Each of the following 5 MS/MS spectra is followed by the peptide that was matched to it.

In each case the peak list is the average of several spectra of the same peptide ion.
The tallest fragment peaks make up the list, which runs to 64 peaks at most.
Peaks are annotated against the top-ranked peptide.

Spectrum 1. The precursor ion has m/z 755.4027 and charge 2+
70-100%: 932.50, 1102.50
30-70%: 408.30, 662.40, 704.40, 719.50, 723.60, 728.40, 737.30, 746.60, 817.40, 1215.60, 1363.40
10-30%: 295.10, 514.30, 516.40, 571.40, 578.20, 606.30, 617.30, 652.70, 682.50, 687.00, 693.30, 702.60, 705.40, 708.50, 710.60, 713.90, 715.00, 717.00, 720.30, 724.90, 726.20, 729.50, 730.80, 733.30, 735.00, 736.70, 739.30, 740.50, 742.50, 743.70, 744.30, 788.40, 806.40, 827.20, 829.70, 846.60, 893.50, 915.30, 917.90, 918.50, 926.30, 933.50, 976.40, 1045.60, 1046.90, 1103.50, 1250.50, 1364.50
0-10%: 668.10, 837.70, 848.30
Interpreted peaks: y4 516.40, y5 +T 617.30, y6 +S 704.40, y7 +L 817.40, y8 +D 932.50, y9 +L 1045.60, y10 +G 1102.50, y11 +L 1215.60, b2 +M(+15.99)F 295.10, b3 +L 408.30, b5 +GL 578.20, b6 +D 693.30, b7 +L 806.40, b8 +S 893.50, b11 +TQQ 1250.50, b7-H2O 788.40, b9-H2O 976.40, precursor-H2O(2+) 746.60, y6 iso1 705.40, y8 iso1 933.50, y10 iso1 1103.50
Top hit: M(+15.99)FLGLDLSTQQLK
Confidence: almost certain, 99%
Next best: nothing close
Molecular formula: C67H112N16O21S | Protein: Xylulose kinase (xks1, Q9C0U6) | Protein positions: 1-13 | Protein's organism: Schizosaccharomyces pombe

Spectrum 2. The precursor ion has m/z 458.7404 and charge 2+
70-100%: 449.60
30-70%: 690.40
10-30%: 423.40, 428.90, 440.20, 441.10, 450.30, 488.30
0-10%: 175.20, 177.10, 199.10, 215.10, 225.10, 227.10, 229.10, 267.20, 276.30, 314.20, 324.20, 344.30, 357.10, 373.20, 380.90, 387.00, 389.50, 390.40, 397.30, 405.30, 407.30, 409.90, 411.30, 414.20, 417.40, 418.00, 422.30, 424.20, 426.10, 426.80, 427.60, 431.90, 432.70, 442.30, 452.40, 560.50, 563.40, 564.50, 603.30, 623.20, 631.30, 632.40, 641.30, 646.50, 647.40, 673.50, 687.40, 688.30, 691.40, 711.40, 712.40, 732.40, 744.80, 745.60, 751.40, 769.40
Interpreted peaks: y1 +R 175.20, y2 +T 276.30, y4 +PD 488.30, y5 +D 603.30, y6 +S 690.40, b2 +LL 227.10, b3 +S 314.20, b6 +DPD 641.30, y3-H2O 373.20, b4-H2O 411.30, precursor-H2O(2+) 449.60, y6 iso1 691.40
Top hit: LLSDPDTR
Confidence: highly likely, 95%
Next best: nothing close
Molecular formula: C38H65N11O15 | Protein: GID complex subunit 5 (gid5, O13986) | Protein positions: 494-501 | Protein's organism: Schizosaccharomyces pombe

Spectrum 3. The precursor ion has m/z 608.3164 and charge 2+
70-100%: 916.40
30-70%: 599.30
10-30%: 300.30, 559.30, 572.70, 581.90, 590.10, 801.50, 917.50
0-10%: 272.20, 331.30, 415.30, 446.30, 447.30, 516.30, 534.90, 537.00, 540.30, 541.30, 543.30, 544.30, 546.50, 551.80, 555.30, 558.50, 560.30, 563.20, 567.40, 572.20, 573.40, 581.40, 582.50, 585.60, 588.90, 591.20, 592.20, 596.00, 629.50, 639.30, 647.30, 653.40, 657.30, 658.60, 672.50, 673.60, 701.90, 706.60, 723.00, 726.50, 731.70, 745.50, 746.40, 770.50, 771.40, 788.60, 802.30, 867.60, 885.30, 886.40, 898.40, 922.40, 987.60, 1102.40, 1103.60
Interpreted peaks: y3 +SPK 331.30, y4 +D 446.30, y5 +L 559.30, y6 +I 672.50, y7 +E 801.50, y8 +D 916.40, y9 +W 1102.40, y9(2+) 551.80, b2 +IW 300.30, b3 +D 415.30, b4 +E 544.30, b5 +I 657.30, b6 +L 770.50, b5-H2O 639.30, b7-H2O 867.60, a2 272.20, a4 516.30, precursor-H2O(2+) 599.30, y4 iso1 447.30, y5 iso1 560.30, y6 iso1 673.60, y8 iso1 917.50, y9 iso1 1103.60
Top hit: IWDEILDSPK
Confidence: almost certain, 99%
Next best: nothing close
Molecular formula: C56H86N12O18 | Protein: Probable glucose-6-phosphate 1-dehydrogenase C7.13c (SPAC3C7.13c, O14137) | Protein positions: 438-447 | Protein's organism: Schizosaccharomyces pombe

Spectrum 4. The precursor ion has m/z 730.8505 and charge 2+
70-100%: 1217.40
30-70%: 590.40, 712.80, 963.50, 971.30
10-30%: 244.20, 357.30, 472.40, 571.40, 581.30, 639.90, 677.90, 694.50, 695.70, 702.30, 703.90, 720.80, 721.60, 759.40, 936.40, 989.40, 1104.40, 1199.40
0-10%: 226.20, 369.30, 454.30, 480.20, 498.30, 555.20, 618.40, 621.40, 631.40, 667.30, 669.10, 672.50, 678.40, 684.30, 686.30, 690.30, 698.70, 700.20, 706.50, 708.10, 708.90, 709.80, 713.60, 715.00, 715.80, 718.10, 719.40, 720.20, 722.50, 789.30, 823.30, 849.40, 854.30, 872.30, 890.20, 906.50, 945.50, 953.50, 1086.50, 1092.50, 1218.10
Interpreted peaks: y2 +PK 244.20, y3 +L 357.30, y4 +D 472.40, y5 +V 571.40, y6 +T 672.50, y7 +S 759.40, y8 +M(+15.99) 906.50, y9 +G 963.50, y10 +E 1092.50, y11(2+) +S 590.40, y12(2+) +V 639.90, b4 369.30, b5 +E 498.30, b6 +G 555.20, b7 +M(+15.99) 702.30, b8 +S 789.30, b10 +TV 989.40, b11 +D 1104.40, b12 +L 1217.40, y2-H2O 226.20, y4-H2O 454.30, y9-H2O 945.50, y11-H2O(2+) 581.30, b5-H2O 480.20, b7-H2O 684.30, b9-H2O 872.30, b11-H2O 1086.50
Top hit: Q(-17.03)AVSEGM(+15.99)STVDLPK
Confidence: almost certain, 99%
Next best: nothing close
Molecular formula: C61H101N15O24S | Protein: NAD-dependent malic enzyme (mae2, P40375) | Protein positions: 530-543 | Protein's organism: Schizosaccharomyces pombe

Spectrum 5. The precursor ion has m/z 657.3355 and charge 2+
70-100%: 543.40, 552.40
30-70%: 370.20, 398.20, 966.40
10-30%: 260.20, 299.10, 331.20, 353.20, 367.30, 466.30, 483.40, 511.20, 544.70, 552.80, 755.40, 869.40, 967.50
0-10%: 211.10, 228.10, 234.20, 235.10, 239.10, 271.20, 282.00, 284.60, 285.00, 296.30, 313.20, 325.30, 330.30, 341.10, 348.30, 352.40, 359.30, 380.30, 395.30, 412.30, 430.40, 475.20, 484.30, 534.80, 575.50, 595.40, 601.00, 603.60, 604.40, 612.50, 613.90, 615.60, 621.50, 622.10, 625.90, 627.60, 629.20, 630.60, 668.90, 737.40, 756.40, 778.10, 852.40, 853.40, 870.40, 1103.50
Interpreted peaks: y2 +SK 234.20, y4 +YN 511.20, y6 +PF 755.40, y7 +N 869.40, y8 +P 966.40, y9 +H 1103.50, y9(2+) 552.40, b2 +LP 211.10, y6-H2O 737.40, y7-NH3 852.40, y9-H2O(2+) 543.40, y3-NH3 or b3-NH3 331.20, y6 iso1 756.40, y7-NH3 iso1 853.40, y7 iso1 870.40, y8 iso1 967.50
Top hit: LPHPNPFYNSK
Confidence: almost certain, 99%
Next best: nothing close
Molecular formula: C62H88N16O16 | Protein: Eukaryotic translation initiation factor 3 subunit D (moe1, O94236) | Protein positions: 355-365 | Protein's organism: Schizosaccharomyces pombe

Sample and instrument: Source species: Schizosaccharomyces pombe. The fragments were produced by CID. Fragments were measured at unit resolution, so match them within 0.5 m/z.